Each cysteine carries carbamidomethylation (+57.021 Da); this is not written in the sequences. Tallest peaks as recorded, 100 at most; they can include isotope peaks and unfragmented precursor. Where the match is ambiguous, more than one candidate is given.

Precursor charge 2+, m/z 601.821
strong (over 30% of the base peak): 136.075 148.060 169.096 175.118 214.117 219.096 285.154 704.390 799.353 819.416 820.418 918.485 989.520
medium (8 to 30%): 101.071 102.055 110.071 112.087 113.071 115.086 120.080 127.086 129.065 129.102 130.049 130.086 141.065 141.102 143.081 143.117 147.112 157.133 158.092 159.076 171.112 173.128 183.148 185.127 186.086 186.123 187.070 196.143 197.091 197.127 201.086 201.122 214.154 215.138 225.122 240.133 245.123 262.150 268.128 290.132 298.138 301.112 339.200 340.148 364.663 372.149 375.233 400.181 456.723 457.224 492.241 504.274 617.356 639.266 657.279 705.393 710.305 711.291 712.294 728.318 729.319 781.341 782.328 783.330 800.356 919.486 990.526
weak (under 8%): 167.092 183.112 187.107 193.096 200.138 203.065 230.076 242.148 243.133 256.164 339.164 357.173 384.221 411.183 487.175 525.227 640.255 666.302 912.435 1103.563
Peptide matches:
1. VNAVDSIELSR | 0.99
Modified residues: none
Formula: C50H87N15O19
Share of listed intensity explained: 38%
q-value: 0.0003
From protein: Bm4648 (Bm4648, A0A0K0JFK6)
Measured neutral mass: 1201.627 Da
Labelled peaks: b2 at 214.12, y7 at 819.42, b3 at 285.15, y9 at 989.52, y6 at 704.39, y8 at 918.49, y1 at 175.12, y7 iso1 at 820.42, b2-NH3 at 197.09, y1-NH3 at 158.09, y9 iso1 at 990.53, y3 at 375.23, y8 iso1 at 919.49, imm(E) at 102.06, a2 at 186.12, y4 at 504.27, int(NAVD) at 400.18, y5 at 617.36, y2 at 262.15, y6 iso1 at 705.39, b3-NH3 at 268.13, y2-NH3 at 245.12, imm(R-NH3) at 112.09, b4 at 384.22, y10 at 1103.56
Likely also present: QLDADNAAIAAE, 2+, precursor 601.29. Ions: y1 at 148.06, y2 at 219.10, b2 at 242.15, y3 at 290.13, b3 at 357.17, b6 at 657.28, b7 at 728.32, b8 at 799.35, b9 at 912.44

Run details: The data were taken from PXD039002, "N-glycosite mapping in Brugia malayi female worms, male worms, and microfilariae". The biological source of the sample is Brugia malayi. The proteins had been digested by trypsin. Precursors were fragmented using HCD; instrument: Q Exactive.